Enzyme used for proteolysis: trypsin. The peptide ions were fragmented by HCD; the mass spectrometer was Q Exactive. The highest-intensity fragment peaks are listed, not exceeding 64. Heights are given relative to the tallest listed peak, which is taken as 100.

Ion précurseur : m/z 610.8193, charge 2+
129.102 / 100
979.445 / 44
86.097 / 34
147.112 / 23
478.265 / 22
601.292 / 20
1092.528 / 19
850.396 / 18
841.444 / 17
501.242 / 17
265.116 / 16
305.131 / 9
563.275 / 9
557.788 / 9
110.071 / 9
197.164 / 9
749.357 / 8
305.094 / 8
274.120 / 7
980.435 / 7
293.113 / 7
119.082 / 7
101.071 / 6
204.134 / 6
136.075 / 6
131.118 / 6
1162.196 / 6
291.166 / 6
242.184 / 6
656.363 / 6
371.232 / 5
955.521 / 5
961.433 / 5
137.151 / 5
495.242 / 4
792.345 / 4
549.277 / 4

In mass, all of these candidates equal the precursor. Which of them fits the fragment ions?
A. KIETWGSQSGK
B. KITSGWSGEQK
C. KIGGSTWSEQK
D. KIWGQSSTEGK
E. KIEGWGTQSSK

Best fit: A
Matching b and y ions: 10 for A, 4 for B, 4 for C, 5 for D and 6 for E.

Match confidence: 0.99
Peak labels: 147.112 = y1, 204.134 = y2, 291.166 = y3, 563.275 = y6, 749.357 = y7, 850.396 = y8, 979.445 = y9, 1092.528 = y10, 242.184 = b2, 371.232 = b3, 129.102 = y1-18, 961.433 = y9-18, 86.097 = imm(L/I), 101.071 = imm(Q)